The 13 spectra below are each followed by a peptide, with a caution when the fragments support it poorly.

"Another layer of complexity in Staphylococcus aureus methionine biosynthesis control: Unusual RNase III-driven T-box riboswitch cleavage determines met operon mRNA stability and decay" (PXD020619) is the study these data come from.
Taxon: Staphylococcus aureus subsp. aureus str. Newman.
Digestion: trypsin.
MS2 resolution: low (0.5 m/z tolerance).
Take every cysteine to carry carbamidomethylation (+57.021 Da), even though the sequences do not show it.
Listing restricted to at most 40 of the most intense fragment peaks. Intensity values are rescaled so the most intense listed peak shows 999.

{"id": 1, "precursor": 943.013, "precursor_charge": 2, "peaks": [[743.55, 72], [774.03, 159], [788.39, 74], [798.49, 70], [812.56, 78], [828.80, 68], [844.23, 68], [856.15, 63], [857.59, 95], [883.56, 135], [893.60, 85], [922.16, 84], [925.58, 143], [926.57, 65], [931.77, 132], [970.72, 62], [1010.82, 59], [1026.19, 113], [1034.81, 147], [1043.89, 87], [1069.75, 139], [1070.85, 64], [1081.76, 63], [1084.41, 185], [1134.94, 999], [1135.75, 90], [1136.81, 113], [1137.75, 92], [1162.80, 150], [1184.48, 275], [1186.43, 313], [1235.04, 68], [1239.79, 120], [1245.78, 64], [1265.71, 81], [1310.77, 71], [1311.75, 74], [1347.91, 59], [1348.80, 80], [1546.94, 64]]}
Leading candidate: TMATGIAGLSVAADSLSAIK(+8.01), probability 0.90
PTMs: a heavy SILAC label on K20
Calculated monoisotopic mass: 1884.0118 Da
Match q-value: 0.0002
Order not fixed by the main ion series: T1-I6, G8-L9, S10-V11, A13-S17, A18-K20
Labelled peaks:
| m/z | ion |
|---|---|
| 1069.75 | y11 |
| 883.56 | y9 |
| 1239.79 | y13 |
| 812.56 | y8 |
| 788.39 | a9 |
| 1310.77 | y14 |
| 798.49 | b9-H2O |
| 1070.85 | y11 iso1 |
| 1546.94 | b17 |

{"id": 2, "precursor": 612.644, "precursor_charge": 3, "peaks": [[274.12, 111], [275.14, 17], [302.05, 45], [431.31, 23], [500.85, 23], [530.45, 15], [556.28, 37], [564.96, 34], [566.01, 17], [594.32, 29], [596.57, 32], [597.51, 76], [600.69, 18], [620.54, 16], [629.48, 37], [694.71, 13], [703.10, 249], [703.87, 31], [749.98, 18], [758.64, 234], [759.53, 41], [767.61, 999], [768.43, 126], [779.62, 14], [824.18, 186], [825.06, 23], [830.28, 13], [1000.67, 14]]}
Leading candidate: no confident match

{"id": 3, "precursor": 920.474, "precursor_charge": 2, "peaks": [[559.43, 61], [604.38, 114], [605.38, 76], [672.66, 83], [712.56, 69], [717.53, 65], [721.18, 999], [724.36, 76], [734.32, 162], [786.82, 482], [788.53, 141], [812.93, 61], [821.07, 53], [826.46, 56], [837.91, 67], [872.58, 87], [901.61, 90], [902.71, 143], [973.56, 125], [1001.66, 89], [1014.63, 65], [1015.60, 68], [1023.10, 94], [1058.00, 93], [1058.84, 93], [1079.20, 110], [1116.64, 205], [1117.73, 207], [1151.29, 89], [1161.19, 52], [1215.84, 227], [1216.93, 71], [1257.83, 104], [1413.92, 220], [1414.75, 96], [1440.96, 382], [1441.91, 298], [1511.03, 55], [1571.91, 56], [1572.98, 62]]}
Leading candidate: (+26.02)-LEMPQVDEAELLEGLK, probability 0.80; else something unlisted, probability 0.20
Labelled peaks:
| m/z | ion |
|---|---|
| 721.18 | y13++ |
| 786.82 | y14++ |
| 1440.96 | y13 |
| 1441.91 | y13 iso1 |
| 1215.84 | y11 |
| 1116.64 | y10 |
| 1001.66 | y9 |
| 872.58 | y8 |
| 672.66 | y6 or y12++ |
| 724.36 | b6 |
| 1216.93 | y11 iso1 |
| 1572.98 | y14 iso1 |
| 559.43 | y5 |
| 1571.91 | y14 |

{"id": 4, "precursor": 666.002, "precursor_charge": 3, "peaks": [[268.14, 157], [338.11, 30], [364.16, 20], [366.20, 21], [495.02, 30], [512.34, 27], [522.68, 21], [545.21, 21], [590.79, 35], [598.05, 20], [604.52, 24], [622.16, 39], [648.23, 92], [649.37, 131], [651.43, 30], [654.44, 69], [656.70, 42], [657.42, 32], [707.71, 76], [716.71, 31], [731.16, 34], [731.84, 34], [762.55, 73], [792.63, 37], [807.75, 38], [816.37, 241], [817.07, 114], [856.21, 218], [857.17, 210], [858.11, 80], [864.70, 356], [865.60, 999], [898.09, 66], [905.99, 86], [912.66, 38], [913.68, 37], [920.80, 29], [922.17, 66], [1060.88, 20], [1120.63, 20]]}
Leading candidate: not identified

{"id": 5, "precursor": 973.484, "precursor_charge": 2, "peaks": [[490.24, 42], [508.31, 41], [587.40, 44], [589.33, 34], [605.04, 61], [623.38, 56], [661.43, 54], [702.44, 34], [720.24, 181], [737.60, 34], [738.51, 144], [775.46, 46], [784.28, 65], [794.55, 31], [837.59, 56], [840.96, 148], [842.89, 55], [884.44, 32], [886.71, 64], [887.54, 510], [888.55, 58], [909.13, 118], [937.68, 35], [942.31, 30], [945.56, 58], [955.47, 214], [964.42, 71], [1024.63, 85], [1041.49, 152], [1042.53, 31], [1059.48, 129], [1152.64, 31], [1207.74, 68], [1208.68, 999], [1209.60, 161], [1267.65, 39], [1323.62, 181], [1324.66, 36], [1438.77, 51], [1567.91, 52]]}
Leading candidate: EK(+8.01)IEDDPSHPEYIVTR(+10.01), probability 0.99
PTMs: a heavy SILAC label on K2 and a heavy SILAC label on R16
Calculated monoisotopic mass: 1944.9548 Da
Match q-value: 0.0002
Order not fixed by the main ion series: P7-S8, P10-E11, Y12-R16
Labelled peaks:
| m/z | ion |
|---|---|
| 1208.68 | y10 |
| 887.54 | y7 |
| 1323.62 | y11 |
| 720.24 | y12++ or b6-H2O |
| 1209.60 | y10 iso1 |
| 1041.49 | b9-H2O |
| 840.96 | y14++ |
| 738.51 | b6 |
| 1059.48 | b9 |
| 909.13 | y15++ |
| 1024.63 | y8 |
| 605.04 | y10++ |
| 888.55 | y7 iso1 |
| 623.38 | b5 |
| 661.43 | y5 |
| 1567.91 | y13 |
| 1438.77 | y12 |
| 775.46 | y13-H2O++ |
| 490.24 | b4-H2O |
| 508.31 | b4 |
| 1267.65 | b11-H2O |
| 1324.66 | y11 iso1 |

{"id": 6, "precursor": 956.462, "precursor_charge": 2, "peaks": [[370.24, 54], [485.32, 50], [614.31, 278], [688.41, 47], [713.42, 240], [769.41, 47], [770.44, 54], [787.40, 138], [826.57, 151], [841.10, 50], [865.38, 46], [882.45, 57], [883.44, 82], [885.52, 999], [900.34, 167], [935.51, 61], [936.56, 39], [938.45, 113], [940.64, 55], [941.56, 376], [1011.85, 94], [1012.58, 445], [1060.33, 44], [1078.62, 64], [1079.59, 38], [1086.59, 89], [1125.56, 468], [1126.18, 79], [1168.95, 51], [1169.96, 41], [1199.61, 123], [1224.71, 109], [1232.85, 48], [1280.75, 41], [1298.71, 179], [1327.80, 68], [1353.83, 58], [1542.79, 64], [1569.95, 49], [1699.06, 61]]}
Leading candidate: NVETDEVLADLVEDGQR(+10.01), probability 0.99
PTMs: a heavy SILAC label on R17
Calculated monoisotopic mass: 1910.9097 Da
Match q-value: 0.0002
Order not fixed by the main ion series: N1-V2, T4-D5, G15-R17
Labelled peaks:
| m/z | ion |
|---|---|
| 1125.56 | y10 |
| 1012.58 | y9 |
| 941.56 | y8 |
| 614.31 | y5 |
| 713.42 | y6 |
| 1298.71 | b12 |
| 900.34 | b8 |
| 826.57 | y7 |
| 787.40 | b7 |
| 1199.61 | b11 |
| 1224.71 | y11 |
| 1086.59 | b10 |
| 883.44 | b8-NH3 |
| 1542.79 | b14 |
| 1699.06 | y15 |
| 1353.83 | y12 |
| 882.45 | b8-H2O |
| 770.44 | b7-NH3 |
| 370.24 | y3 |
| 485.32 | y4 |
| 841.10 | y15-H2O++ |
| 1569.95 | y14 |
| 769.41 | b7-H2O |
| 688.41 | b6 |
| 1280.75 | b12-H2O |

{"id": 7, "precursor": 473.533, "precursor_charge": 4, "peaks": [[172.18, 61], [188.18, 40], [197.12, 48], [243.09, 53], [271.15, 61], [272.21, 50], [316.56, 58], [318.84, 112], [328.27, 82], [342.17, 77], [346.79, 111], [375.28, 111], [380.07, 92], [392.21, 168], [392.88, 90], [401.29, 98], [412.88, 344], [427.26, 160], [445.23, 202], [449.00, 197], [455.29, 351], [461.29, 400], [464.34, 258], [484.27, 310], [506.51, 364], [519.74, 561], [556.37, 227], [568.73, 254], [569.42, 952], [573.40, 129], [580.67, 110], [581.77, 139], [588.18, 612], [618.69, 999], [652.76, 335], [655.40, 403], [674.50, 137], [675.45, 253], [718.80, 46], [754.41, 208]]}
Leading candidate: VDLDLVVVAPNAK(+8.01)PPVAR(+10.01), probability 0.90
PTMs: a heavy SILAC label on K13 and a heavy SILAC label on R18
Calculated monoisotopic mass: 1890.1058 Da
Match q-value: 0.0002
Order not fixed by the main ion series: V1-L3, D4-L5, P10-N11, A12-R18
Labelled peaks:
| m/z | ion |
|---|---|
| 618.69 | y12++ |
| 569.42 | y11++ |
| 519.74 | y10++ |
| 655.40 | b6 |
| 484.27 | y9++ |
| 568.73 | b11++ |
| 556.37 | b5 |
| 754.41 | b7 |
| 380.07 | y11+++ |
| 328.27 | b3 |
| 197.12 | b2-H2O |

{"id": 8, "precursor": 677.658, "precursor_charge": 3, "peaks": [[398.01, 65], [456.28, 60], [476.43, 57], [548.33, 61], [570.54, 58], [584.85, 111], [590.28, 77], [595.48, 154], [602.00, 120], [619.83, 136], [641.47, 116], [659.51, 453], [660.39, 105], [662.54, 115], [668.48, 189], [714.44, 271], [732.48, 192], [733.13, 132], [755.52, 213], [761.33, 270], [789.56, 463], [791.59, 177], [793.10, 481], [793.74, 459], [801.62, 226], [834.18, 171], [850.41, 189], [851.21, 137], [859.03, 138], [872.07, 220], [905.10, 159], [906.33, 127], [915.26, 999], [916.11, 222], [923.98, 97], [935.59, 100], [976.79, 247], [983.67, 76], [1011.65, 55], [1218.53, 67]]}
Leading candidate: NSIIDEEDSSQVVDAMLR(+10.01), probability 0.70; else something unlisted, probability 0.30
Labelled peaks:
| m/z | ion |
|---|---|
| 915.26 | b17-H2O++ or y16++ |
| 793.10 | b15-H2O++ |
| 659.51 | b12++ |
| 714.44 | y6 |
| 859.03 | y15++ |
| 923.98 | b17++ |
| 1218.53 | b11 |
| 1011.65 | y9-NH3 |

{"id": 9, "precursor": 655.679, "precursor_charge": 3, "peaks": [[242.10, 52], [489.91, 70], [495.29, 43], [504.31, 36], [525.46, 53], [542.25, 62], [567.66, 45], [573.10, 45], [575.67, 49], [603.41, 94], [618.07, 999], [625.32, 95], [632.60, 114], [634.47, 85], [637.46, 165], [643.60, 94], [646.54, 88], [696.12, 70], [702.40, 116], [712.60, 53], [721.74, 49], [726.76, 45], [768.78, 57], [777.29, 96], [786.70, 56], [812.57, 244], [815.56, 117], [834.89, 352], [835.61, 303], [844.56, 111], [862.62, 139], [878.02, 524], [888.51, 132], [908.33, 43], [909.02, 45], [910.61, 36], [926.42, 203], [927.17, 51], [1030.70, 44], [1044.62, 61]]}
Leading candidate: LPMSLIHEGVGEVVFDSK(+8.01), probability 0.99
PTMs: a heavy SILAC label on K18
Calculated monoisotopic mass: 1964.0168 Da
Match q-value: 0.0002
Order not fixed by the main ion series: S4-L5, I6-E8, G11-E12, F15-D16, S17-K18
Labelled peaks:
| m/z | ion |
|---|---|
| 618.07 | y17+++ |
| 878.02 | y16++ |
| 812.57 | y15++ |
| 926.42 | y17++ |
| 637.46 | b6-H2O |
| 862.62 | b16++ |
| 888.51 | y8 |
| 702.40 | y6 |
| 632.60 | b12++ |
| 603.41 | y5 |
| 489.91 | b9++ |
| 542.25 | b5 |
| 1044.62 | y10 |
| 712.60 | y13++ |
| 242.10 | y2 |
| 504.31 | y4 |

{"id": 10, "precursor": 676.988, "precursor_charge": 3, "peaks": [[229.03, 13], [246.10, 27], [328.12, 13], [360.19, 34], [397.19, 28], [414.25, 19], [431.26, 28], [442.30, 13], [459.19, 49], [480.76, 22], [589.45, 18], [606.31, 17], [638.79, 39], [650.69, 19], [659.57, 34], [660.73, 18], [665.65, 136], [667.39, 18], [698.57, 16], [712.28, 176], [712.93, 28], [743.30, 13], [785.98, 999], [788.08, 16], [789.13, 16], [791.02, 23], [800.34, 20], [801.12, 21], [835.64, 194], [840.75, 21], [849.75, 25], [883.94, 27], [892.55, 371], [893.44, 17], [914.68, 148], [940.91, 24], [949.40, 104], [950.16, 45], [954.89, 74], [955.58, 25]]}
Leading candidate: MNNVFFNSDFDSIFR(+10.01)R(+10.01), probability 0.99
PTMs: a heavy SILAC label on R15 and a heavy SILAC label on R16
Calculated monoisotopic mass: 2027.9427 Da
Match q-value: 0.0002
Order not fixed by the main ion series: N7-D9, F10-R16
Labelled peaks:
| m/z | ion |
|---|---|
| 785.98 | y12++ |
| 892.55 | y14++ |
| 835.64 | y13++ |
| 712.28 | y11++ |
| 949.40 | y15++ |
| 459.19 | b4 |
| 638.79 | y10++ |
| 360.19 | b3 |
| 431.26 | a4 |
| 246.10 | b2 |
| 480.76 | y7++ |

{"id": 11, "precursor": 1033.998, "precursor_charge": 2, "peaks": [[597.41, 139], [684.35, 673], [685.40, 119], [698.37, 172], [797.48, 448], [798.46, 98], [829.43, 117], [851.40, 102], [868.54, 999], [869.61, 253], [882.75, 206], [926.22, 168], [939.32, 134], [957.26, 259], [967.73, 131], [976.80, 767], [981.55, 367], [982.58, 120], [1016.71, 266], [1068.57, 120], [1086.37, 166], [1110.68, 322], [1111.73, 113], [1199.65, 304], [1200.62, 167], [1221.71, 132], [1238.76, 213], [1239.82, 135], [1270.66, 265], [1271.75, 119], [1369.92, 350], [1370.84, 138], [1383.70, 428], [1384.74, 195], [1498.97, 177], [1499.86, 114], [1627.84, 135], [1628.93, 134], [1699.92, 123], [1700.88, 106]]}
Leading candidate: DTSK(+8.01)EEMQEIALSNDNVK(+8.01), probability 0.99
PTMs: a heavy SILAC label on K4 and a heavy SILAC label on K18
Calculated monoisotopic mass: 2065.9809 Da
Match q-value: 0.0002
Order not fixed by the main ion series: N14-D15, N16-V17
Labelled peaks:
| m/z | ion |
|---|---|
| 868.54 | y8 |
| 976.80 | y17++ |
| 684.35 | y6 |
| 797.48 | y7 |
| 1383.70 | b12 |
| 981.55 | y9 |
| 1369.92 | y12 |
| 1110.68 | y10 |
| 1199.65 | b10 |
| 1270.66 | b11 |
| 957.26 | b17++ |
| 869.61 | y8 iso1 |
| 1238.76 | y11 |
| 882.75 | y15++ |
| 1384.74 | b12 iso1 |
| 1498.97 | y13 |
| 698.37 | b6 |
| 926.22 | y16++ |
| 1200.62 | b10 iso1 |
| 597.41 | y5 |
| 1370.84 | y12 iso1 |
| 1239.82 | y11 iso1 |
| 1627.84 | y14 |
| 1628.93 | y14 iso1 |
| 939.32 | b8-H2O |
| 1221.71 | y11-NH3 |
| 967.73 | y17-H2O++ |
| 1699.92 | b15 |
| 982.58 | y9 iso1 |
| 1068.57 | b9-H2O |
| 685.40 | y6 iso1 |
| 1271.75 | b11 iso1 |
| 829.43 | b7 |
| 1499.86 | y13 iso1 |
| 1111.73 | y10 iso1 |
| 1700.88 | b15 iso1 |
| 798.46 | y7 iso1 |

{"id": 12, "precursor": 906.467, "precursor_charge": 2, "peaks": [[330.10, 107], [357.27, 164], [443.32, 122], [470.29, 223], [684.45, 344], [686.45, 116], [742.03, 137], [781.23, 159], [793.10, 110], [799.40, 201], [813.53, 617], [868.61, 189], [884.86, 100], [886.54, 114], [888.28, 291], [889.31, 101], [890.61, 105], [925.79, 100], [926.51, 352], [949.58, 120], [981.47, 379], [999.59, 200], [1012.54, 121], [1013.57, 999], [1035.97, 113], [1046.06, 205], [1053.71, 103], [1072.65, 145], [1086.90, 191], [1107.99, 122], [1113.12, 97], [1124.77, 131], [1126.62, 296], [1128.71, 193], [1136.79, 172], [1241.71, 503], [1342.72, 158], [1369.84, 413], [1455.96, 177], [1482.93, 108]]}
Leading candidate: SEIIQDLSLEDVLGDR(+10.01), probability 0.99
PTMs: a heavy SILAC label on R16
Calculated monoisotopic mass: 1810.9188 Da
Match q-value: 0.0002
Order not fixed by the main ion series: S1-I3, D11-V12, G14-R16
Labelled peaks:
| m/z | ion |
|---|---|
| 1013.57 | y9 |
| 813.53 | y7 |
| 1241.71 | y11 |
| 1369.84 | y12 |
| 926.51 | y8 |
| 684.45 | y6 |
| 1126.62 | y10 |
| 470.29 | y4 |
| 799.40 | b7 |
| 999.59 | b9 |
| 1128.71 | b10 |
| 1455.96 | b13 |
| 357.27 | y3 |
| 1342.72 | b12 |
| 742.03 | y13++ |
| 443.32 | b4 |
| 686.45 | b6 |
| 886.54 | b8 |
| 1482.93 | y13 |
| 330.10 | b3 |

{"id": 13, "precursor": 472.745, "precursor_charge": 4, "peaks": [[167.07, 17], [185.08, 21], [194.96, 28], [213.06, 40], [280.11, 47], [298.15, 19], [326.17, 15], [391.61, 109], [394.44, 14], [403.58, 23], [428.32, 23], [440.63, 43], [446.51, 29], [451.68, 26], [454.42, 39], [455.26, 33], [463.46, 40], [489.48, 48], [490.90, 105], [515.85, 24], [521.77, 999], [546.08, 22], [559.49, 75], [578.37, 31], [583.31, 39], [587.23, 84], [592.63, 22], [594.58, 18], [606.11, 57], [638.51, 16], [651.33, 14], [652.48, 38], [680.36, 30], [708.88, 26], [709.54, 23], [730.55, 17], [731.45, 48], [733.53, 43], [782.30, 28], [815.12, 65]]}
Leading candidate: (+26.02)-EGLPLRSEYHEQYLK, probability 0.85; else something unlisted, probability 0.15
PTMs: an acetaldehyde adduct on the N-terminus
Calculated monoisotopic mass: 1886.9527 Da
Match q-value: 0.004
Order not fixed by the main ion series: E1-G2, P4-E8, Y9-H10, E11-Y13, L14-K15
Labelled peaks:
| m/z | ion |
|---|---|
| 521.77 | y12+++ |
| 490.90 | y7++ |
| 815.12 | b13++ |
| 213.06 | b2 |
| 680.36 | y5 |
| 185.08 | a2 |
| 326.17 | b3 |